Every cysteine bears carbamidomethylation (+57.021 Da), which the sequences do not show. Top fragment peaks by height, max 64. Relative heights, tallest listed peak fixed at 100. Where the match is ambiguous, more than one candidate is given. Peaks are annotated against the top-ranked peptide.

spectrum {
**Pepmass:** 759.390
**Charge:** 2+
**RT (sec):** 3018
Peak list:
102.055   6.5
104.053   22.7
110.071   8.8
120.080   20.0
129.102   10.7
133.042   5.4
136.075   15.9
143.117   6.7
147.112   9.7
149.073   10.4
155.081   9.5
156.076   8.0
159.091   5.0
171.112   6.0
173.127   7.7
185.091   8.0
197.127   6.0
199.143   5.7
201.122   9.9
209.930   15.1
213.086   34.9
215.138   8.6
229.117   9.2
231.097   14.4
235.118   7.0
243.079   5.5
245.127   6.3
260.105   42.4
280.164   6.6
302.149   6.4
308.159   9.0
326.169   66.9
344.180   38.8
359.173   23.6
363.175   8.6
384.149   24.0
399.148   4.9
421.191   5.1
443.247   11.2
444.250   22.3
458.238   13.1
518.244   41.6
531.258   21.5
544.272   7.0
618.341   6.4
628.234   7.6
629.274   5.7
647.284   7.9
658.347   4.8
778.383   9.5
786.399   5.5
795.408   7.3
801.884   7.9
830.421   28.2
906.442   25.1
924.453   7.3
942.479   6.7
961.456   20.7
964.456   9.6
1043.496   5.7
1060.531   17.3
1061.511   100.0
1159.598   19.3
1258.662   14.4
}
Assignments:
147.112,y1 +K
618.341,y6
830.421,y8 +PD
961.456,y9 +M
1060.531,y10 +V
1159.598,y11 +V
1258.662,y12 +V
260.105,b2 +MQ
359.173,b3 +V
458.238,b4 +V
129.102,y1-H2O
1043.496,y10-NH3
243.079,b2-NH3
399.148,internal PDEG
102.055,Imm-E
104.053,Imm-M
Potential peptides:
1. MQVVVMPDEGVSVK	99%
Share of listed intensity explained: 26%
Cleavages seen: 7 of 13
Order taken from the database: M1-Q2, P7-D8, E9-V13

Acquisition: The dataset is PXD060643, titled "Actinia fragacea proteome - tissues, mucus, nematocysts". The sample originates from Actinia fragacea. Conditions of this sample: extract: SDT buffer protein extract, trypsin digest. Proteolysis was carried out with trypsin. The mass spectrometer used for acquisition was Q Exactive HF.